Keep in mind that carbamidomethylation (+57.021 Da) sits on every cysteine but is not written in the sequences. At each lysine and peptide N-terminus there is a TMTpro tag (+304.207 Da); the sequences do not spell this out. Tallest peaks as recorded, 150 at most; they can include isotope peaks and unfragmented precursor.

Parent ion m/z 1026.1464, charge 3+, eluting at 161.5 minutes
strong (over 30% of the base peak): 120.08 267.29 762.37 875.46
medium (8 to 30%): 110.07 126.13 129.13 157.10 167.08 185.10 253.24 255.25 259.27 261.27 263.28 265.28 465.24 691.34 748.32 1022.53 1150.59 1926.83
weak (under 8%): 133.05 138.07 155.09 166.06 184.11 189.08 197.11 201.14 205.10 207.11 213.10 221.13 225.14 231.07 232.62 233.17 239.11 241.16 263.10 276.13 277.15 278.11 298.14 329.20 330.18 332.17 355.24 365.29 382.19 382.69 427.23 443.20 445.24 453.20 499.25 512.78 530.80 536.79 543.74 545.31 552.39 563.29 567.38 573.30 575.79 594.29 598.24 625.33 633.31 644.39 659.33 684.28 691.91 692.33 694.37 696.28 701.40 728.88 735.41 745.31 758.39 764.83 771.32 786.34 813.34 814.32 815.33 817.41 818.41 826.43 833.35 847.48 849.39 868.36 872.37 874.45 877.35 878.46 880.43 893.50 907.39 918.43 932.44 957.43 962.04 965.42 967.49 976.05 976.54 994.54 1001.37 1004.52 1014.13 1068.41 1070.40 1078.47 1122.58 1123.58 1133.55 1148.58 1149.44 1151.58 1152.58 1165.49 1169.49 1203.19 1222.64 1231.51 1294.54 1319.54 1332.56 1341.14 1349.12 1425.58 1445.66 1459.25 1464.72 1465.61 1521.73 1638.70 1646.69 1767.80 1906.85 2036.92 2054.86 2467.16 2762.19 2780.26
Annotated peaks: 748.32 is y6 | 918.43 is y8 +GI | 1078.47 is y9 +C | 1165.49 is y10 +S | 1294.54 is y11 +E | 1425.58 is y12 +M | 1926.83 is y17 | 2054.86 is y18 +Q | 465.24 is b1 +C | 691.34 is b3 +PE | 762.37 is b4 +A | 875.46 is b5 +L | 1022.53 is b6 +F | 1150.59 is b7 +Q | 263.10 is y2-NH3 | 1004.52 is b6-H2O | 1133.55 is b7-NH3 | 1464.72 is b10-NH3 | 2780.26 is b22-NH3 | 276.13 is internal FQ | 298.14 is internal PEA | 633.31 is internal PSFLGM | 110.07 is immonium H | 120.08 is immonium F | 126.13 is reporter ion | 129.13 is reporter ion | 692.33 is b3 13C | 1151.58 is b7 13C | 1152.58 is b7 13C2
Match: CPEALFQPSFLGMESCGIHETTFN
ID confidence: 99%
Modified residues: only the fixed ones | Elemental formula: C129[13C]7H203N31[15N]2O42S3 | Precursor mass error: +2.4 ppm | Share of listed intensity explained: 50% | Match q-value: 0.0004 | Neutral mass: 3075.417 Da | Order not fixed by the main ion series: P2-E3, P8-G12, G17-I18, H19-N24

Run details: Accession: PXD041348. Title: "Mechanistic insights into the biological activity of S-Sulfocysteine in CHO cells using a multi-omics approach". Source species: Cricetulus griseus. Recorded for this sample: run type: fraction series; strain: CHO-K1 GS; material: cells; extract: tryptic peptides, high pH reversed-phase fraction; fraction: fraction 3. The proteins were cleaved with trypsin. Acquisition instrument: timsTOF Pro.